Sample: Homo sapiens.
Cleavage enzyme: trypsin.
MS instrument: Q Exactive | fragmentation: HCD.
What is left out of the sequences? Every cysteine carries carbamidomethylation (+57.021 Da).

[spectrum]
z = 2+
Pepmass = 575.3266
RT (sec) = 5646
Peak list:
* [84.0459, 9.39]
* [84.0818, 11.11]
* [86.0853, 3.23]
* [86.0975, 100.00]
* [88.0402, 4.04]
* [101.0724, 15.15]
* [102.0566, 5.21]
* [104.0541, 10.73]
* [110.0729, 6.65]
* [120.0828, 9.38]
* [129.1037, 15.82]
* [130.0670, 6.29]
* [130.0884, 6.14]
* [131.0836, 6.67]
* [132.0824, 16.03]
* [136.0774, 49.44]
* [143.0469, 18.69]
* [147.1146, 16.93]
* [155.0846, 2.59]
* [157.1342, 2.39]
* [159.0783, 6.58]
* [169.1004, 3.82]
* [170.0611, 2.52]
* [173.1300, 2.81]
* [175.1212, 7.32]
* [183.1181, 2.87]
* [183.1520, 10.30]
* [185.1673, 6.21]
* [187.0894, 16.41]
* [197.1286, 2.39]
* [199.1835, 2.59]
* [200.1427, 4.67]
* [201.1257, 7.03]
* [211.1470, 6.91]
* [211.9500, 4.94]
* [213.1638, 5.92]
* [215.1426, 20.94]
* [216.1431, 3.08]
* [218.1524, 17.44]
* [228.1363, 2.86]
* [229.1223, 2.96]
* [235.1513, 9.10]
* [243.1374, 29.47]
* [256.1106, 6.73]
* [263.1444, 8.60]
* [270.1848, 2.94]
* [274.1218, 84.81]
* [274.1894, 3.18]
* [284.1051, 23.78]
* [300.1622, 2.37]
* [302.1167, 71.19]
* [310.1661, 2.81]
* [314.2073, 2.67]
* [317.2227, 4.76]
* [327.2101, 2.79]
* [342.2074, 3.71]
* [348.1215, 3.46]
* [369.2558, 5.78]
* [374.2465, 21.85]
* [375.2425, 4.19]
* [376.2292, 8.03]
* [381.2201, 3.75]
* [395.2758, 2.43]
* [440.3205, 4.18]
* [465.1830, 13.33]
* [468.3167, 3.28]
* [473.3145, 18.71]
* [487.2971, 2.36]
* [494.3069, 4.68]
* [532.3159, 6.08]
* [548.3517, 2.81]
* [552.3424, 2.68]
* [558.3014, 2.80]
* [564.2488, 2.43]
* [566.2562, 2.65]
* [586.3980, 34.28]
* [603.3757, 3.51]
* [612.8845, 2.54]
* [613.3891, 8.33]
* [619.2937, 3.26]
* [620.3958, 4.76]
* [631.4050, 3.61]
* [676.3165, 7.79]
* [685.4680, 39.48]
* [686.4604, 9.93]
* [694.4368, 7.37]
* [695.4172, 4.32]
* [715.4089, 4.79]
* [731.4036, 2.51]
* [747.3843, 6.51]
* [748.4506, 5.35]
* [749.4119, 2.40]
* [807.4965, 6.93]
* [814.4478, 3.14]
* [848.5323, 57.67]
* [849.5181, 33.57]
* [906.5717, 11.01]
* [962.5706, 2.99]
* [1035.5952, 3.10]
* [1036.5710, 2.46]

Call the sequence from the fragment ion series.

The neutral mass is 1148.639 Da for the 2+ precursor at m/z 575.3266.

With water plus a proton (19.018) as the starting point, the y ladder from the C-terminus reads:
y1 147.1146: +128.0968 = K
y2 218.1524: +71.0378 = A
y3 317.2227: +99.0703 = V
y4 374.2465: +57.0238 = G
y5 473.3145: +99.0680 = V
y6 586.3980: +113.0835 = L/I
y7 685.4680: +99.0700 = V
y8 848.5323: +163.0643 = Y
Delta mass, final y ion to intact peptide (MH+): 301.11 = a gap (could be D + W, in either order)

Take a proton (1.007) as the start and read the b series from the N-terminus:
b2 302.1167: +301.1094 = a gap (could be D + W, in either order)
b3 465.1830: +163.0663 = Y
b4 564.2488: +99.0658 = V

Combined: [301.1094 Da]YVLVGVAK. These steps give only the mass of each gap. Read L as L or I.

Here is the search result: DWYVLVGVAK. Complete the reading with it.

301.1094 = DW (calculated 301.106)
Total: 1148.623 Da calculated, 1148.639 Da from the precursor.

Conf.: confident, 99%
Marked peaks: {"86.10": "immonium L/I", "274.12": "a2", "302.12": "b2", "848.53": "y8", "136.08": "immonium Y", "685.47": "y7", "586.40": "y6", "284.11": "b2-H2O", "374.25": "y4", "473.31": "y5", "218.15": "y2", "147.11": "y1", "129.10": "y1-H2O", "465.18": "b3", "84.08": "immonium K-NH3", "263.14": "int(YV)", "376.23": "int(YVL)", "201.13": "y2-NH3", "185.17": "int(VL-CO)", "130.09": "y1-NH3", "213.16": "int(VL)", "369.26": "int(VLVG)", "317.22": "y3", "200.14": "y2-H2O", "88.04": "a1", "270.18": "int(LVG)", "228.14": "int(GVA)", "564.25": "b4"}